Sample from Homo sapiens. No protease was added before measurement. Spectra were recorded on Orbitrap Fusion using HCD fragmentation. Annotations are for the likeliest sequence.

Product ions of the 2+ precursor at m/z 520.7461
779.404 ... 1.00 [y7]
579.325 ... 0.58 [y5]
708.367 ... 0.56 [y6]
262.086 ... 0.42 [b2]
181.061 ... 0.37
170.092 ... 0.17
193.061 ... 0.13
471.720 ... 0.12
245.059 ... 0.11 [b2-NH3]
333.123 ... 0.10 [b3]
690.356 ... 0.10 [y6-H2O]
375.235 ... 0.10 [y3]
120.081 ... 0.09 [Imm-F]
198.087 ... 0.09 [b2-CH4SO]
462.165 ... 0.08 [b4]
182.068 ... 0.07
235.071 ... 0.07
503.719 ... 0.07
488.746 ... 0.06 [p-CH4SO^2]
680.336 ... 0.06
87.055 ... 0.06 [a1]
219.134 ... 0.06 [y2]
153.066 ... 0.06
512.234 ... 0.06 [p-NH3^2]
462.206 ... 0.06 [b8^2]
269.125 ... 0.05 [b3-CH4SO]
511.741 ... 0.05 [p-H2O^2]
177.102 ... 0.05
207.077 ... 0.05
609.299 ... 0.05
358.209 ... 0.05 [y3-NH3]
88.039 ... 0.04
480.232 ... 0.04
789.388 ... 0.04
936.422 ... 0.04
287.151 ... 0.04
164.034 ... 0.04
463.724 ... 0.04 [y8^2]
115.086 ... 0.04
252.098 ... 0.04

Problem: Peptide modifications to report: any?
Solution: Yes. To be listed: oxidation on M2.

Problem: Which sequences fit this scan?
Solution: NM(+15.99)AEGFRTV
Confidence in the match: 99%
Not ruled out: nothing close

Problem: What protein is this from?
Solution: 2'-5'-oligoadenylate synthase 3 (OAS3, Q9Y6K5), residues 990 to 998.

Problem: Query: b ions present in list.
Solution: b2, b3, b4 and b8.